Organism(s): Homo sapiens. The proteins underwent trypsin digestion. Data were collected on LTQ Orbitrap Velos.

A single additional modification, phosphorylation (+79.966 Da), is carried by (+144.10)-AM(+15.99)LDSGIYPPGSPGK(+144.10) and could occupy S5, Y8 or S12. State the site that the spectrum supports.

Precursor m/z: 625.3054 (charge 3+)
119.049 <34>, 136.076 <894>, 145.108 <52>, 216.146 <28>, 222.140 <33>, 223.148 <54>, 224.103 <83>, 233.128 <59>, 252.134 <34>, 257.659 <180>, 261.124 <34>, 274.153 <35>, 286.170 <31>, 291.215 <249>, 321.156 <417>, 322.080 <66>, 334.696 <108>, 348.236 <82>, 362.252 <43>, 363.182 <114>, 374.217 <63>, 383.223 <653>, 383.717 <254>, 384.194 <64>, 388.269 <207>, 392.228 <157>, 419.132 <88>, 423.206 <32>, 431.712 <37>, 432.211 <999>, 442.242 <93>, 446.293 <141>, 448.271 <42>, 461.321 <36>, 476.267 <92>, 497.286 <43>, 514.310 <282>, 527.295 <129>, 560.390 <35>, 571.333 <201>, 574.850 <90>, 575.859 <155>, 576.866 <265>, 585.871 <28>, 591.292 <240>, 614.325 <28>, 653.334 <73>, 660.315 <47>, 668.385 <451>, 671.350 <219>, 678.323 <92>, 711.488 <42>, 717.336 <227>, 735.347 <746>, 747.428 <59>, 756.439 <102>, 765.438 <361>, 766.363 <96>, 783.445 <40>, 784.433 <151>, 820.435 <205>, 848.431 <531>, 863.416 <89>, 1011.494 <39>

The site is S12: (+144.10)-AM(+15.99)LDSGIYPPGS(+79.97)PGK(+144.10). Supporting ion data: y7++ at 432.211, y6 at 766.363 and y7 at 863.416. Fit: S12, not Y8. Ion(s) y7++ at 432.211, b6 at 735.347 and b7 at 848.431: match for S12, no match for S5.

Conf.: 0.99
What each peak is: 136.076: immonium Y, 145.108: whole tag, 216.146: b1, 223.148: y3++, 233.128: internal YP-CO, 252.134: internal PPG, 257.659: y4-H3PO4++, 261.124: internal YP, 286.170: y5-H3PO4++, 291.215: y1, 322.080: internal PGS(+79.97), 334.696: y6-H3PO4++, 348.236: y2, 363.182: b2, 383.223: y7-H3PO4++, 419.132: internal PPGS(+79.97), 423.206: y7-H2O++, 432.211: y7++, 448.271: a3, 476.267: b3, 514.310: y4-H3PO4, 527.295: b4-CH4SO, 571.333: y5-H3PO4, 591.292: b4, 614.325: b5-CH4SO, 660.315: b5-H2O, 668.385: y6-H3PO4, 671.350: b6-CH4SO, 678.323: b5, 717.336: b6-H2O, 735.347: b6, 765.438: y7-H3PO4, 766.363: y6, 784.433: b7-CH4SO, 820.435: a7, 848.431: b7, 863.416: y7, 1011.494: b8